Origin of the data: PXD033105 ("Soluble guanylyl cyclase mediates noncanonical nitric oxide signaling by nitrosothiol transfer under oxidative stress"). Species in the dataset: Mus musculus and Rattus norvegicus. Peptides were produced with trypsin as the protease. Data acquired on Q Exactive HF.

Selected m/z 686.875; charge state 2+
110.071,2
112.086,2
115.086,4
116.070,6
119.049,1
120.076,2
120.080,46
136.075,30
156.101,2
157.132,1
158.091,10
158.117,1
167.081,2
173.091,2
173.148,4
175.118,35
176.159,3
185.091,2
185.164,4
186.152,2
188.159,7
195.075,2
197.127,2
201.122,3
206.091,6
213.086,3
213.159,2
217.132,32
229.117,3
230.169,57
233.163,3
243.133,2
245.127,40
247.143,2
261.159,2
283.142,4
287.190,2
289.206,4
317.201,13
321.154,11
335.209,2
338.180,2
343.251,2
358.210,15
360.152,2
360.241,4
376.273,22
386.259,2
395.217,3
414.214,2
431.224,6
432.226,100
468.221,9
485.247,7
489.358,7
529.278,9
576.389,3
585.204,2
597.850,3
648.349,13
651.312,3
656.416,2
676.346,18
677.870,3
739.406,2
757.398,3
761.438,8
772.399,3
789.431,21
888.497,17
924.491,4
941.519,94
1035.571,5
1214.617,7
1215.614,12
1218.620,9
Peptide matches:
1. [+229.1629]-SDPFLVFYR (confident, 99%)
Calculated mass: 1371.7390 Da | Backbone bonds with an ion: 8 of 8 | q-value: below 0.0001
Fragment ions:
112.086 → imm(R-NH3)
120.080 → imm(F)
136.075 → imm(Y)
158.091 → y1-NH3
175.118 → y1
185.091 → internal DP-CO
185.164 → internal LV-CO
213.086 → internal DP
213.159 → internal LV
217.132 → internal PF-CO
230.169 → tag ion
233.163 → internal FL-CO
245.127 → internal PF
247.143 → internal VF
261.159 → internal FL
289.206 → a1
317.201 → b1
321.154 → y2-NH3
338.180 → y2
358.210 → internal PFL
360.152 → internal DPF
414.214 → b2-H2O
432.226 → b2
468.221 → y3-NH3
485.247 → y3
529.278 → b3
648.349 → a4
676.346 → b4
677.870 → precursor-H2O^2+
761.438 → a5
789.431 → b5
888.497 → b6
924.491 → y7-NH3
941.519 → y7
1035.571 → b7